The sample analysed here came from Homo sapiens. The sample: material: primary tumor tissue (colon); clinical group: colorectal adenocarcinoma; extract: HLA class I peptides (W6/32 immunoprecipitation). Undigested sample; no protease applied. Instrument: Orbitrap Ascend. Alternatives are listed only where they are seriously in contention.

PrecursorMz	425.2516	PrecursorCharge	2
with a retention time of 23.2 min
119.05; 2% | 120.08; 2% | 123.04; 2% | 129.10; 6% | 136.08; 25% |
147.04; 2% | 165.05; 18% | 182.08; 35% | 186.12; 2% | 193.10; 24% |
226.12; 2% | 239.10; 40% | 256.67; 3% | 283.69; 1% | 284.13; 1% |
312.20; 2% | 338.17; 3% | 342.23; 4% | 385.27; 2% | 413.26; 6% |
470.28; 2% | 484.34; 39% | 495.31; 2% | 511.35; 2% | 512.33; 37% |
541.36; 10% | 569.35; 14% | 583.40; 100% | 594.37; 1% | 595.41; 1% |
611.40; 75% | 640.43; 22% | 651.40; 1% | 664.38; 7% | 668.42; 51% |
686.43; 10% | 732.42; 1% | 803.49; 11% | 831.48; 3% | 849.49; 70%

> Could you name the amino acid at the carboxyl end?
That is tyrosine (Y).

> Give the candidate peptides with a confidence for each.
{"GKRAVVGY": "99%"}

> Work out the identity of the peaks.
a(6): 583.40
b(6): 611.40
p: 849.49
b(7): 668.42
y(2): 239.10
a(5): 484.34
b(5): 512.33
y(1): 182.08
imm. Y: 136.08
a(7): 640.43
y(6): 664.38
b(4): 413.26
b(3): 342.23
b(5)²⁺: 256.67
y(3): 338.17
a(4): 385.27
b(5)-NH3: 495.31
b(2): 186.12
b(6)-NH3: 594.37
b(7)-NH3: 651.40

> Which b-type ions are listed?
b2, b3, b4, b5, b6 and b7.